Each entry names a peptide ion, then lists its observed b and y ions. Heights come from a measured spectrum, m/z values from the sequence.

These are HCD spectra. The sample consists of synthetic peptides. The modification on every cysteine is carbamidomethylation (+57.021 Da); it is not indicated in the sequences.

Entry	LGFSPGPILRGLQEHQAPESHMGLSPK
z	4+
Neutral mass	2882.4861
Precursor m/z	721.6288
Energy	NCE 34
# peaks
147.113 : 30 "y1"
171.113 : 40 "b2"
244.166 : 66 "y2"
318.181 : 23 "b3"
331.198 : 29 "y3"
405.213 : 21 "b4"
428.721 : 6 "y8++"
501.303 : 19 "y5"
541.769 : 22 "y10++"
559.287 : 14 "b6"
577.287 : 6 "y11++"
632.344 : 23 "y6"
641.316 : 9 "y12++"
709.846 : 12 "y13++"
769.403 : 11 "y7"
775.743 : 16 "y21+++"
794.750 : 14 "y22+++"
795.071 : 20 "b22+++"
827.101 : 100 "y23+++"
838.396 : 6 "y15++"
856.111 : 36 "y24+++"
856.435 : 74 "y8"
901.489 : 6 "b17++"
924.141 : 25 "y26+++"
985.477 : 6 "y9"
1082.530 : 69 "y10"
1153.567 : 33 "y11"
1191.621 : 7 "y22++"
1281.626 : 6 "y12"

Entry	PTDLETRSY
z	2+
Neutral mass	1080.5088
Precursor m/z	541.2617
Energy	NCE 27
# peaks
182.081 : 2 "y1"
199.108 : 33 "b2"
269.113 : 4 "y2"
314.135 : 26 "b3"
384.698 : 1 "y6++"
407.209 : 7 "b7++"
425.214 : 3 "y3"
427.219 : 10 "b4"
442.211 : 1 "y7++"
450.725 : 9 "b8++"
492.735 : 2 "y8++"
526.262 : 27 "y4"
556.261 : 9 "b5"
655.305 : 38 "y5"
657.309 : 1 "b6"
768.389 : 30 "y6"
813.410 : 3 "b7"
883.416 : 100 "y7"
900.442 : 2 "b8"
984.463 : 83 "y8"

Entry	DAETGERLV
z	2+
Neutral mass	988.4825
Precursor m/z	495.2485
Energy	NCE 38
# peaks
118.086 : 7 "y1"
187.071 : 66 "b2"
231.170 : 3 "y2"
316.114 : 8 "b3"
337.695 : 5 "y6++"
387.271 : 21 "y3"
516.314 : 12 "y4"
573.336 : 71 "y5"
674.383 : 100 "y6"
759.327 : 2 "b7"
803.426 : 39 "y7"

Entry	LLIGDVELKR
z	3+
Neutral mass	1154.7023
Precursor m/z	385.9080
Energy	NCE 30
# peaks
175.119 : 34 "y1"
227.175 : 39 "b2"
303.214 : 9 "y2"
322.708 : 27 "y5++"
380.222 : 20 "y6++"
408.732 : 92 "y7++"
416.298 : 23 "y3"
465.274 : 100 "y8++"
521.816 : 13 "y9++"
545.341 : 46 "y4"
644.409 : 30 "y5"
759.436 : 28 "y6"

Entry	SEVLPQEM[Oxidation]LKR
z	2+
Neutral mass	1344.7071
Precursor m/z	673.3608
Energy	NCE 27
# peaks
175.119 : 5 "y1"
217.082 : 41 "b2"
316.150 : 83 "b3"
416.298 : 1 "y3"
429.234 : 11 "b4"
459.247 : 57 "y7++"
515.789 : 22 "y8++"
563.333 : 2 "y4"
565.324 : 9 "y9++"
629.845 : 1 "y10++"
692.376 : 3 "y5"
783.388 : 1 "b7"
820.435 : 4 "y6"
917.487 : 100 "y7"
1030.571 : 12 "y8"
1129.640 : 4 "y9"

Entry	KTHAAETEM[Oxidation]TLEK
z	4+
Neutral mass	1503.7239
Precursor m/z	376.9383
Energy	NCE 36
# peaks
147.113 : 100 "y1"
255.145 : 7 "b5++"
276.155 : 55 "y2"
319.666 : 11 "b6++"
367.209 : 13 "b3"
370.190 : 22 "b7++"
389.239 : 44 "y3"
438.246 : 9 "b4"
490.287 : 10 "y4"
638.326 : 22 "b6"
739.373 : 9 "b7"

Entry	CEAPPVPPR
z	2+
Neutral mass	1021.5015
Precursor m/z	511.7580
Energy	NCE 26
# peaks
175.119 : 9 "y1"
272.172 : 33 "y2"
283.176 : 3 "y5++"
290.081 : 46 "b2"
331.703 : 70 "y6++"
361.118 : 50 "b3"
367.221 : 2 "y7++"
369.224 : 39 "y3"
565.346 : 29 "y5"
654.292 : 8 "b6"
662.398 : 100 "y6"
733.436 : 36 "y7"

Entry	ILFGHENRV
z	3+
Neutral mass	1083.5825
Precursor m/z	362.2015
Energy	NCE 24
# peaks
118.086 : 12 "y1"
227.175 : 8 "b2"
327.670 : 38 "y5++"
356.180 : 38 "y6++"
388.230 : 7 "y3"
429.714 : 100 "y7++"
486.257 : 86 "y8++"
517.273 : 20 "y4"
654.332 : 8 "y5"
711.353 : 22 "y6"
858.422 : 4 "y7"

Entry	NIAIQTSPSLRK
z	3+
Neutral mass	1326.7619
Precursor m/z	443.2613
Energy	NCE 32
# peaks
147.113 : 28 "y1"
228.134 : 33 "b2"
299.171 : 17 "b3"
300.695 : 30 "y5++"
303.214 : 4 "y2"
344.211 : 6 "y6++"
394.735 : 5 "y7++"
412.255 : 3 "b4"
416.298 : 5 "y3"
458.764 : 16 "y8++"
503.330 : 21 "y4"
515.306 : 16 "y9++"
550.825 : 15 "y10++"
600.383 : 100 "y5"
687.415 : 47 "y6"
788.462 : 81 "y7"
916.521 : 43 "y8"